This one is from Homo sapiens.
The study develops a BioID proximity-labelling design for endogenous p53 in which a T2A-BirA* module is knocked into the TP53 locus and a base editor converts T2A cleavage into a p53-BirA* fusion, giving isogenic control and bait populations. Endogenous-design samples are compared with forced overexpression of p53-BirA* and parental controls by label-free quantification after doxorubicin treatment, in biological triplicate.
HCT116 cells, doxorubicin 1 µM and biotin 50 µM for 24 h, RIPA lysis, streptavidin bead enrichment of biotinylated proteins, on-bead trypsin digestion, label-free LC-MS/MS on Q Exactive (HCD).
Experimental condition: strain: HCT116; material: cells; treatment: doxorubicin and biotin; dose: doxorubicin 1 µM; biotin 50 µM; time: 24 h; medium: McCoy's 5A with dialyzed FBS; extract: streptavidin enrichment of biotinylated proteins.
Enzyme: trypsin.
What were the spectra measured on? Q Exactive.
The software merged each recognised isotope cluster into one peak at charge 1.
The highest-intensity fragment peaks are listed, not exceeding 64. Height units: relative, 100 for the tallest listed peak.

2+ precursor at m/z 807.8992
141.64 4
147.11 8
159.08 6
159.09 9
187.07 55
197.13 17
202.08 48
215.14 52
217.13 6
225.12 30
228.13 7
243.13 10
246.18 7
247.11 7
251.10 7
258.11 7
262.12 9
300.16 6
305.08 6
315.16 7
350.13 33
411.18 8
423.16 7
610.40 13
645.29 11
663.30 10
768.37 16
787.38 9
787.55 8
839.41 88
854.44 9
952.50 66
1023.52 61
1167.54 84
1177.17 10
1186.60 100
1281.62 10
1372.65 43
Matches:
  ELGEYALAEYTEVK | confident
Modifications: none; Elemental formula: C73H111N15O26; Bonds covered: 9 of 13; Source protein: Retinaldehyde dehydrogenase 3 (ALDH1A3, P47895); Protein's organism: Homo sapiens; Stretches of unproven order: E1-L2, E9-E12
Explained peaks:
141.64 4 ?
147.11 8 y1
159.08 6 internal GE-CO
159.09 9 ?
187.07 55 internal GE
197.13 17 ?
202.08 48 ?
215.14 52 a2
217.13 6 ?
225.12 30 b2-H2O
228.13 7 ?
243.13 10 b2
246.18 7 y2
247.11 7 ?
251.10 7 ?
258.11 7 ?
262.12 9 ?
300.16 6 b3
305.08 6 ?
315.16 7 ?
350.13 33 internal GEY
411.18 8 b4-H2O
423.16 7 ?
610.40 13 ?
645.29 11 b6-H2O
663.30 10 b6
768.37 16 y6
787.38 9 ?
787.55 8 ?
839.41 88 y7
854.44 9 ?
952.50 66 y8
1023.52 61 y9
1167.54 84 ?
1177.17 10 ?
1186.60 100 y10
1281.62 10 ?
1372.65 43 y12